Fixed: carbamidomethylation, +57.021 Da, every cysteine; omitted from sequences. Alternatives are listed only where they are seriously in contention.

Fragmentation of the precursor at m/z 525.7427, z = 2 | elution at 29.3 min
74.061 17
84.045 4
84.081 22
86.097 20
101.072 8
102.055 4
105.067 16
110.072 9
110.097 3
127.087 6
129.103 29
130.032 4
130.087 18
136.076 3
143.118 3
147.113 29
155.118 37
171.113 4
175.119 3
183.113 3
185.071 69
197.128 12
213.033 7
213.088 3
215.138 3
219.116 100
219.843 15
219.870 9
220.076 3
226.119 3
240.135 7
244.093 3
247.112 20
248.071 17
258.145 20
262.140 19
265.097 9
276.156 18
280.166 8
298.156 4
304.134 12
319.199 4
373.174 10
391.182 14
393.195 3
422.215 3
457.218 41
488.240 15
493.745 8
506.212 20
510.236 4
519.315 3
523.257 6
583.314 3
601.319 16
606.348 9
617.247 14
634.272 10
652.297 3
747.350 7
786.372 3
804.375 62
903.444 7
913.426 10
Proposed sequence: M[Oxidation]VGLQDEDK
Reliability: 99%
Alternatives: none close
Modified residues: oxidation on M1
Elemental formula: C42H71N11O18S
Mass error: +0.9 ppm
Share of listed intensity explained: 53%
Bonds covered: 8 of 8
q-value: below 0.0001
Source protein: GEO01508p1 (Dmel\CG8993, Q9W022)
Residues: 121-129
Protein's organism: Drosophila melanogaster
Observed mass: 1049.471 Da
Stretches of unproven order: none
Labelled peaks:
74.061 17 unknown
84.045 4 immonium E-H2O
84.081 22 immonium K-NH3
86.097 20 immonium L/I
101.072 8 immonium Q
102.055 4 immonium E
105.067 16 unknown
110.072 9 unknown
110.097 3 unknown
127.087 6 unknown
129.103 29 y(1)-H2O
130.032 4 unknown
130.087 18 y(1)-NH3
136.076 3 unknown
143.118 3 int(GL-CO)
147.113 29 y(1)
155.118 37 unknown
171.113 4 int(GL)
175.119 3 unknown
183.113 3 b(2)-CH4SO
185.071 69 unknown
197.128 12 unknown
213.033 7 unknown
213.088 3 unknown
215.138 3 unknown
219.116 100 a(2)
219.843 15 unknown
219.870 9 unknown
220.076 3 unknown
226.119 3 unknown
240.135 7 b(3)-CH4SO
244.093 3 int(QD)
247.112 20 b(2)
248.071 17 unknown
258.145 20 unknown
262.140 19 y(2)
265.097 9 unknown
276.156 18 unknown
280.166 8 unknown
298.156 4 unknown
304.134 12 b(3)
319.199 4 unknown
373.174 10 y(3)-H2O
391.182 14 y(3)
393.195 3 unknown
422.215 3 unknown
457.218 41 unknown
488.240 15 unknown
493.745 8 parent-CH4SO(2+)
506.212 20 y(4)
510.236 4 unknown
519.315 3 unknown
523.257 6 unknown
583.314 3 unknown
601.319 16 unknown
606.348 9 unknown
617.247 14 y(5)-NH3
634.272 10 y(5)
652.297 3 unknown
747.350 7 y(6)
786.372 3 y(7)-H2O
804.375 62 y(7)
903.444 7 y(8)
913.426 10 unknown

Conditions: The analysed material came from Drosophila melanogaster. Proteolysis was carried out with trypsin. Peptides were fragmented with HCD and the spectra were recorded on Q Exactive HF.